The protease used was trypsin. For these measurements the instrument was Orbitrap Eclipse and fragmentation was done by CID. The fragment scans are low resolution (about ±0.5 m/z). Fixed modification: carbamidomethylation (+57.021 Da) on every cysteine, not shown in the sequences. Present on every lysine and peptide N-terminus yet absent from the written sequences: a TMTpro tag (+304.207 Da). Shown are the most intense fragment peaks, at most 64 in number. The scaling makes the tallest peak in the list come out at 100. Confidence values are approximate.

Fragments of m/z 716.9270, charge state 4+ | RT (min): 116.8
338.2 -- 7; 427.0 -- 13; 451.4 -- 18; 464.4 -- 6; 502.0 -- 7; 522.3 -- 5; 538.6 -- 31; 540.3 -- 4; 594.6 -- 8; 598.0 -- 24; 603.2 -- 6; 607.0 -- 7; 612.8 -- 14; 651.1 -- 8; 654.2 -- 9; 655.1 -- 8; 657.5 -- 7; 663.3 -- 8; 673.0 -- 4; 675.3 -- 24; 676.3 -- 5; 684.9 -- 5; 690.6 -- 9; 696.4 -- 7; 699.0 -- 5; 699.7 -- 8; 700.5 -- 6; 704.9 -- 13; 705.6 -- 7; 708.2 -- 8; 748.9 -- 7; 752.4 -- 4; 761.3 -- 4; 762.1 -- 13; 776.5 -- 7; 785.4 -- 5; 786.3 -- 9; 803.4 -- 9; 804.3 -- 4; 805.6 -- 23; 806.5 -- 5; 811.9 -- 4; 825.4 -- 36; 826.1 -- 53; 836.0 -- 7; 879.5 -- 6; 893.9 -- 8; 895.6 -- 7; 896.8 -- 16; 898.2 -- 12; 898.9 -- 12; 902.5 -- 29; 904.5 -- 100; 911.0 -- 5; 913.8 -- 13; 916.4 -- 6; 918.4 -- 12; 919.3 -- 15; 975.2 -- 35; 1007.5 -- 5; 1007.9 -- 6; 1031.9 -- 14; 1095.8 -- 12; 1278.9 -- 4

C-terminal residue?
K, lysine.

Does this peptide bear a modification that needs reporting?
No, nothing to report.

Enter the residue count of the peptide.
It contains 16 residues.

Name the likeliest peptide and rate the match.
{"KDNIDITLQWLIQHSK": "99%"}

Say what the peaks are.
y3++ = 338.2 | b2++ = 427.0 | y1 = 451.4 | y2 = 538.6 | b4++ = 540.3 | b5++ = 598.0 | y3 = 675.3 | y3 isotope = 676.3 | b7++ = 704.9 | y4 = 803.4 | y4 isotope = 804.3 | b15+++ = 805.6 | b9++ = 825.4 | y11++ = 836.0 | y12++ = 893.9 | b10++ = 918.4 | b11++ = 975.2 | b12++ = 1031.9 | b13++ = 1095.8

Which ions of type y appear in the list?
y1, y2, y3, y4, y11 and y12.

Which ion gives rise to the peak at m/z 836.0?
For m/z 836.0, the assignment is y11++: the last 11 residues (ITLQWLIQHSK), charge 2+.

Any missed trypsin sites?
The number of missed sites is 1: after K1.

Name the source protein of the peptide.
ADP-ribosylation factor-like protein 8A (Arl8a, Q8VEH3), residues 167 to 182 (other genes whose proteins hold it: 1).